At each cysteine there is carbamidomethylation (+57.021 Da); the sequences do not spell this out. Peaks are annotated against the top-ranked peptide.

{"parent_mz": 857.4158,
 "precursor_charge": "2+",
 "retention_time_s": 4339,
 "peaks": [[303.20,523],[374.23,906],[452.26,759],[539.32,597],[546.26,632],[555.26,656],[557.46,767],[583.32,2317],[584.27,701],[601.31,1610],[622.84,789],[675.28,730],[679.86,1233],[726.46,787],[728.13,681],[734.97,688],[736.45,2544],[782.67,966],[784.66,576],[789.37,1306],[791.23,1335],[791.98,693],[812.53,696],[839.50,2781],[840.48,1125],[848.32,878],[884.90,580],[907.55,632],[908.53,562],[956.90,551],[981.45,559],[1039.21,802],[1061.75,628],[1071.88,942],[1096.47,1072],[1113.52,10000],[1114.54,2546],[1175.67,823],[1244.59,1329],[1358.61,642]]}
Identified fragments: [(546.26, "y4"), (675.28, "y5"), (789.37, "y6"), (1113.52, "y9"), (557.46, "y9²⁺"), (1244.59, "y10"), (622.84, "y10²⁺"), (1358.61, "y11"), (679.86, "y11²⁺"), (736.45, "y12²⁺"), (601.31, "b5"), (812.53, "b7"), (1096.47, "y9-NH3"), (452.26, "b4-H2O"), (583.32, "b5-H2O"), (907.55, "b8-H2O"), (848.32, "prec-H2O²⁺"), (1114.54, "y9 M+1")]
Peptide call: EILNMPNLNEEQRN
ID confidence: confident
Explained intensity: 62%
Bonds covered: 8 of 13
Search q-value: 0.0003
Source protein: Immunoglobulin G-binding protein A (spa, P38507)
Taxon: Staphylococcus aureus
Observed mass: 1712.817 Da
Order taken from the database: E1-I2, P6-N7, E11-N14

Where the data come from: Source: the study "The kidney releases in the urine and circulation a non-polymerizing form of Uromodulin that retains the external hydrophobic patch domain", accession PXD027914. Organism(s): Homo sapiens. Digest: chymotrypsin. The fragmentation method was CID. Low-resolution MS/MS; allow 0.5 m/z on fragment masses.